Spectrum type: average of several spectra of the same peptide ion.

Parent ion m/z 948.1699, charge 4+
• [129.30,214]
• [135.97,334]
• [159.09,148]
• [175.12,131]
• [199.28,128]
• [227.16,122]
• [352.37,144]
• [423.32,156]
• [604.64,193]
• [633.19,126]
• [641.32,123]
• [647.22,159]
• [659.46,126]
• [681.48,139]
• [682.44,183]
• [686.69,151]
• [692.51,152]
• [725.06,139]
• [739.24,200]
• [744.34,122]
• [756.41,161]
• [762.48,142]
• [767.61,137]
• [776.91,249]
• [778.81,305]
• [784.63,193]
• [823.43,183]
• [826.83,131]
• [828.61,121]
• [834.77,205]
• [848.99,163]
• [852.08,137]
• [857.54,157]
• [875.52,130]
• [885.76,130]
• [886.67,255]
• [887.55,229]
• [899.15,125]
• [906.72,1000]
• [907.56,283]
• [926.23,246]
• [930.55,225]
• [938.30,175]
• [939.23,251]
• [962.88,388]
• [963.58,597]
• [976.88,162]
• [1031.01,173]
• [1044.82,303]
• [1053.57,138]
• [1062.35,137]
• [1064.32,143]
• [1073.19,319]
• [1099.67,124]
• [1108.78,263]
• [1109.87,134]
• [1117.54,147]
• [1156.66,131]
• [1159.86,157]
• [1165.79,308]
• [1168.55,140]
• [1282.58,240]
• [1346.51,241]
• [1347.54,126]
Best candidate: THLGHLLNPGDHALGYDLYGANLN[+0.9840]DDDMDM[+15.9949]AM[+15.9949]TR (prob. 40%); else THLGHLLNPGDHALGYDLYGAN[+0.9840]LNDDDMDM[+15.9949]AM[+15.9949]TR (prob. 40%); else THLGHLLN[+0.9840]PGDHALGYDLYGANLNDDDMDM[+15.9949]AM[+15.9949]TR (prob. 15%)
Peak labels under the best match:
• [129.30,214] "none"
• [135.97,334] "imm Y"
• [159.09,148] "none"
• [175.12,131] "y_1"
• [199.28,128] "none"
• [227.16,122] "none"
• [352.37,144] "b_3"
• [423.32,156] "y_3"
• [604.64,193] "none"
• [633.19,126] "none"
• [641.32,123] "y_5"
• [647.22,159] "none"
• [659.46,126] "b_6"
• [681.48,139] "none"
• [682.44,183] "b_13++"
• [686.69,151] "none"
• [692.51,152] "none"
• [725.06,139] "none"
• [739.24,200] "y_6-NH3 or b_14++"
• [744.34,122] "none"
• [756.41,161] "y_6"
• [762.48,142] "none"
• [767.61,137] "b_15++"
• [776.91,249] "none"
• [778.81,305] "none"
• [784.63,193] "none"
• [823.43,183] "y_14++"
• [826.83,131] "none"
• [828.61,121] "none"
• [834.77,205] "none"
• [848.99,163] "b_16++"
• [852.08,137] "y_15++"
• [857.54,157] "none"
• [875.52,130] "none"
• [885.76,130] "none"
• [886.67,255] "b_8"
• [887.55,229] "none"
• [899.15,125] "none"
• [906.72,1000] "b_17++"
• [907.56,283] "none"
• [926.23,246] "none"
• [930.55,225] "none"
• [938.30,175] "none"
• [939.23,251] "none"
• [962.88,388] "b_18++"
• [963.58,597] "none"
• [976.88,162] "none"
• [1031.01,173] "none"
• [1044.82,303] "b_19++ or y_28+++"
• [1053.57,138] "none"
• [1062.35,137] "none"
• [1064.32,143] "none"
• [1073.19,319] "b_20++"
• [1099.67,124] "b_21-H2O++ or b_30+++"
• [1108.78,263] "b_21++"
• [1109.87,134] "none"
• [1117.54,147] "y_9"
• [1156.66,131] "none"
• [1159.86,157] "none"
• [1165.79,308] "b_22++"
• [1168.55,140] "none"
• [1282.58,240] "none"
• [1346.51,241] "none"
• [1347.54,126] "none"

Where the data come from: Biological source: Zea mays. Fragmentation technique: HCD. Fragment masses are of low resolution, good to about 0.5 m/z.